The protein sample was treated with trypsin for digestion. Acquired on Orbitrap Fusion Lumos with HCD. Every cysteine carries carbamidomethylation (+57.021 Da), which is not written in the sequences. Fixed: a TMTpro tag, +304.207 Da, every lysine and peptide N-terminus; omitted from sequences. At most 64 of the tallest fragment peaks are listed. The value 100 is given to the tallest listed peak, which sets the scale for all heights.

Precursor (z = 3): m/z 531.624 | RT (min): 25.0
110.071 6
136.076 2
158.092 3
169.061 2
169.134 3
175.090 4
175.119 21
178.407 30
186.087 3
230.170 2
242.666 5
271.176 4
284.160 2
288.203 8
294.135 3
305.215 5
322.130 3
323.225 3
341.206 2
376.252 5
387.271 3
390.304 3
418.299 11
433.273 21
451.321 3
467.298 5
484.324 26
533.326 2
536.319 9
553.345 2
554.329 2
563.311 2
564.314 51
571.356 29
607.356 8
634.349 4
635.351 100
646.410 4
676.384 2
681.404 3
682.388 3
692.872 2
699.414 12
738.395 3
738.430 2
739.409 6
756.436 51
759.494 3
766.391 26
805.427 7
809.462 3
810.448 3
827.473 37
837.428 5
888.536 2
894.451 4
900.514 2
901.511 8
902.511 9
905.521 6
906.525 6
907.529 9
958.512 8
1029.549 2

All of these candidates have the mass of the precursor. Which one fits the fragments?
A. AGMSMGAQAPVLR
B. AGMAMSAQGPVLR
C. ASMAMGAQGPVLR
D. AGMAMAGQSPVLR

D
Count of matched b and y ions: 9 for A, 14 for B, 7 for C and 18 for D.

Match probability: 99%
What each peak is:
m/z 158.092: y1-NH3
m/z 175.119: y1
m/z 186.087: int. GQ
m/z 242.666: y4^2
m/z 271.176: y2-NH3
m/z 284.160: int. SPV
m/z 288.203: y2
m/z 305.215: whole tag
m/z 341.206: y6-H2O^2
m/z 376.252: b1
m/z 387.271: y3
m/z 433.273: b2
m/z 467.298: y4-NH3
m/z 484.324: y4
m/z 536.319: a3
m/z 553.345: y5-H2O
m/z 554.329: y5-NH3
m/z 564.314: b3
m/z 571.356: y5
m/z 607.356: a4
m/z 635.351: b4
m/z 681.404: y6-H2O
m/z 682.388: y6-NH3
m/z 699.414: y6
m/z 738.395: a5
m/z 738.430: y7-H2O
m/z 739.409: y7-NH3
m/z 756.436: y7
m/z 766.391: b5
m/z 809.462: y8-H2O
m/z 810.448: y8-NH3
m/z 827.473: y8
m/z 837.428: b6
m/z 894.451: b7
m/z 958.512: y9
m/z 1029.549: y10